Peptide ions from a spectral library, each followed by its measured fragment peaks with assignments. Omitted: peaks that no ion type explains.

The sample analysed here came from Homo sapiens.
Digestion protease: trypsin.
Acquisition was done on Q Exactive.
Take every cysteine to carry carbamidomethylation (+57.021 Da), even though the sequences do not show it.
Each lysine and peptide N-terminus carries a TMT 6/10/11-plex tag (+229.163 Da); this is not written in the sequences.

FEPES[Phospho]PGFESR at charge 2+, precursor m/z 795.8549
230.170 / 100 "cleaved tag";
506.280 / 65 "b2";
692.335 / 59 "y6";
987.451 / 43 "y9-H3PO4";
262.150 / 42 "y2";
377.238 / 40 "b1";
746.865 / 33 "p-H3PO4^2";
478.285 / 33 "a2";
801.396 / 31 "b5-H3PO4";
175.119 / 27 "y1";
349.243 / 26 "a1";
120.081 / 22 "immonium F";
732.374 / 11 "b4";
356.145 / 10 "EPE internal";
245.124 / 10 "y2-NH3";
158.092 / 9 "y1-NH3";
155.081 / 9 "PG internal";
955.471 / 9 "b7-H3PO4";
704.380 / 9 "a4";
761.357 / 8 "y7-H3PO4";
302.149 / 8 "PGF internal";
603.335 / 8 "b3";
431.193 / 7 "PGFE internal";
675.308 / 7 "y6-NH3";
1116.496 / 5 "y10-H3PO4";
112.087 / 5 "immonium R-NH3";
674.324 / 5 "y6-H2O";
391.193 / 5 "y3";
277.118 / 4 "FE internal";
373.182 / 4 "y3-H2O";
538.260 / 3 "y4";
244.140 / 3 "y2-H2O";
1102.538 / 3 "b8-H3PO4"
P(correct): 0.99

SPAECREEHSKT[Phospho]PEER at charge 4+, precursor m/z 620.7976
230.170 / 100 "cleaved tag";
175.119 / 98 "y1";
304.161 / 97 "y2";
530.256 / 86 "y4";
596.551 / 73 "p-H3PO4^4 isotope";
317.202 / 64 "b1";
614.333 / 61 "b4";
596.300 / 58 "p-H3PO4^4";
110.071 / 38 "immonium H";
485.290 / 30 "b3";
112.087 / 29 "immonium R-NH3";
289.206 / 25 "a1";
594.777 / 19 "b8^2";
158.092 / 19 "y1-NH3";
597.826 / 15 "y8-H3PO4^2";
727.365 / 15 "y10-H3PO4^2 isotope";
586.337 / 15 "a4";
726.868 / 13 "y10-H3PO4^2";
513.230 / 12 "y4-NH3";
133.043 / 11 "immonium C(cam)";
457.296 / 11 "a3";
157.108 / 11 "y1-H2O";
662.348 / 9 "y9-H3PO4^2";
286.151 / 9 "y2-H2O";
529.296 / 9 "y7-H3PO4^2";
287.135 / 9 "y2-NH3";
466.239 / 7 "b6^2 isotope";
465.737 / 7 "b6^2";
356.145 / 6 "PEE internal";
298.139 / 6 "PAE internal";
706.826 / 6 "b10^2";
613.294 / 6 "y5-H3PO4"
P(correct): 0.98